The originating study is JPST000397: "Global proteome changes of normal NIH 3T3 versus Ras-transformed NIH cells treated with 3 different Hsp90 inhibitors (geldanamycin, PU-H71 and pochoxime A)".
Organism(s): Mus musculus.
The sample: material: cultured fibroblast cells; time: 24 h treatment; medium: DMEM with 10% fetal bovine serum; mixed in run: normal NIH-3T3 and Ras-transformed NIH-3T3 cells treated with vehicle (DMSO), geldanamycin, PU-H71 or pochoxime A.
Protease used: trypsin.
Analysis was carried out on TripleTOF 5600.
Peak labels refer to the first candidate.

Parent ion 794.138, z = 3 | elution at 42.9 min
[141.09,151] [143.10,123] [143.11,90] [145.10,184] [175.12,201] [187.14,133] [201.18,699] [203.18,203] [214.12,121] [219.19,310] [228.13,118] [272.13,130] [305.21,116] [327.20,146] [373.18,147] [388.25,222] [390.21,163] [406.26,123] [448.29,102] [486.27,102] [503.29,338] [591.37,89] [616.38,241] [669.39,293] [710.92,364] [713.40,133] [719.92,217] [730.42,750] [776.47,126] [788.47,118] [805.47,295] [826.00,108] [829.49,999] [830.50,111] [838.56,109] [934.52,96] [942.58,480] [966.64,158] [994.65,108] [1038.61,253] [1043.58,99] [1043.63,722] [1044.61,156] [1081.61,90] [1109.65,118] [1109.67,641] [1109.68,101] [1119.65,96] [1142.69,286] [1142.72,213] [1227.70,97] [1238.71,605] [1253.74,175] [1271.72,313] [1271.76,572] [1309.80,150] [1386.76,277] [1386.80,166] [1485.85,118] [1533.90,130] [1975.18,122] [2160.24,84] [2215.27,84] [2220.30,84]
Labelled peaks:
175.12 y1 +R
390.21 y3 +TN
503.29 y4 +L
616.38 y5 +I
730.42 y6 +N
829.49 y7 +V
942.58 y8 +I
1043.63 y9 +T
1142.69 y10 +V
1271.72 y11 +E
1386.76 y12 +D
1485.85 y13 +V
1975.18 y15 +K(+304.21)G
406.26 b1 +(+304.21)-T
838.56 b2 +K(+304.21)
448.29 b3 2+ +G
994.65 b4 +V
1109.68 b5 +D
1238.71 b6 +E
669.39 b7 2+ +V
719.92 b8 2+ +T
776.47 b9 2+ +I
826.00 b10 2+ +V
272.13 y2-NH3
373.18 y3-NH3
486.27 y4-NH3
713.40 y6-NH3
1253.74 y11-H2O
710.92 b8-H2O 2+
1533.90 b9-H2O
788.47 precursor-NH3 3+
228.13 internal-NI
327.20 internal-IVN
305.21 intact tag
Candidate: (+304.21)-TK(+304.21)GVDEVTIVNILTNR
Estimated confidence: 99%
Close rivals: none
Mods: an iTRAQ 8-plex tag on the N-terminus and an iTRAQ 8-plex tag on K2
Chemical formula: C90[13C]14H182N28[15N]2O32
Calculated monoisotopic mass: 2379.3947 Da
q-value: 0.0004
Source protein: Annexin A2 (Anxa2, P07356)
Location: 48-63